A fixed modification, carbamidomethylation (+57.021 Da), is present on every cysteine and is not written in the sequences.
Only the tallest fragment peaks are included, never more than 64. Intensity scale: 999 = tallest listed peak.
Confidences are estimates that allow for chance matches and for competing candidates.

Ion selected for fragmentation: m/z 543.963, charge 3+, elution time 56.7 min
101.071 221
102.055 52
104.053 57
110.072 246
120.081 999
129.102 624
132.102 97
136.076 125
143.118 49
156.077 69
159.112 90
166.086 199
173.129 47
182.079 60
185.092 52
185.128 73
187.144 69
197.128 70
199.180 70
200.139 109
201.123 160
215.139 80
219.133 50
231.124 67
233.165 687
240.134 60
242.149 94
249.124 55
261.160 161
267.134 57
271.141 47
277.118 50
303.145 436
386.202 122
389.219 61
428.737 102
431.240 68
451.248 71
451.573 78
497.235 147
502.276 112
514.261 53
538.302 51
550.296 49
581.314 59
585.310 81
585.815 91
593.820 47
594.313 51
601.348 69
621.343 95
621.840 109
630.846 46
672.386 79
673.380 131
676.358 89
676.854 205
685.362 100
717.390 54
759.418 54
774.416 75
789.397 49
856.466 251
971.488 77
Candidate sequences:
1. FLQAAKDPSAVAKHF 99%
PTMs: none; Formula: C76H116N20O20; Theoretical neutral mass: 1628.8675 Da; Share of listed intensity explained: 63%; Source protein: Glucose-6-phosphate isomerase (GPI, P06744); Position in protein: 229-243; Order not fixed by the main ion series: F1-L2
Assigned peaks: y1 166.086, y2 303.145, y3 431.240, y4 502.276, y5 601.348, y6 672.386, y7 759.418, y8 856.466, y8++ 428.737, y9 971.488, y10++ 550.296, y11++ 585.815, y12++ 621.343, y13++ 685.362, b2 261.160, b3 389.219, b7 774.416, y13-H2O++ 676.358, y13-NH3++ 676.854, b5-NH3 514.261, a2 233.165, internal PS 185.092, internal AK 200.139, internal LQ 242.149, internal QAA 271.141, internal AAKD 386.202, imm Q 101.071, imm H 110.072, imm F 120.081, y12++ iso1 621.840

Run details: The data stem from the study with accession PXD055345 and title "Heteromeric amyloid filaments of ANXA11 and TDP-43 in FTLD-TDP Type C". Taxon: Homo sapiens. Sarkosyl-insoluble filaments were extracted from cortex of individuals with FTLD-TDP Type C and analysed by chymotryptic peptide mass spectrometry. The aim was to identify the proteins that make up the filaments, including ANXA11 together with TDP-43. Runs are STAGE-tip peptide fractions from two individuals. Experimental condition: material: prefrontal cortex, sarkosyl-insoluble filament extract; clinical group: FTLD-TDP type C; extract: sarkosyl-insoluble, chymotrypsin digest; fraction: 1. The protease used was chymotrypsin. Instrument and fragmentation method: Q Exactive Plus, HCD.